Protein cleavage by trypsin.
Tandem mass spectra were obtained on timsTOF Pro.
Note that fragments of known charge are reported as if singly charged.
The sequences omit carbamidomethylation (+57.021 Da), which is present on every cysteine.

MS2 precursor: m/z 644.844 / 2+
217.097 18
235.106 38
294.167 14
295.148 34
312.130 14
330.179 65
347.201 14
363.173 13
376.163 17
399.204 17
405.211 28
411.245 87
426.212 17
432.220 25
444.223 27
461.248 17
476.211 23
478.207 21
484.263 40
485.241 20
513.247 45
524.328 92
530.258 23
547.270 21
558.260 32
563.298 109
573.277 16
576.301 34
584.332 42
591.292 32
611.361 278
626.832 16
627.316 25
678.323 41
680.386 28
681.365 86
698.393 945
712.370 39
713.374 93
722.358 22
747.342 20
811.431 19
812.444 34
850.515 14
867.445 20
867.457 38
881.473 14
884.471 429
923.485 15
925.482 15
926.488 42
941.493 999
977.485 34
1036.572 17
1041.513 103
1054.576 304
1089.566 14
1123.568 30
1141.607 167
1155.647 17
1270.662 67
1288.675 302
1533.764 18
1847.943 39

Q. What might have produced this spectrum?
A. FSLGWSSLVHR 0.99

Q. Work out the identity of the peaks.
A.
  217.097 b2-H2O
  235.106 b2
  294.167 y2-H2O
  295.148 y2-NH3
  330.179 b3-H2O
  405.211 b4
  411.245 y3
  444.223 int SLGW
  524.328 y4
  563.298 a5
  573.277 b5-H2O
  591.292 b5
  611.361 y5
  678.323 b6
  680.386 y6-H2O
  681.365 y6-NH3
  698.393 y6
  747.342 b7-H2O
  867.445 y7-NH3
  884.471 y7
  923.485 y8-H2O
  941.493 y8
  1036.572 y9-H2O
  1054.576 y9
  1141.607 y10
  1288.675 prec

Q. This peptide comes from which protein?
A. Mitofusin-1 (Mfn1, Q811U4), residues 524 to 534.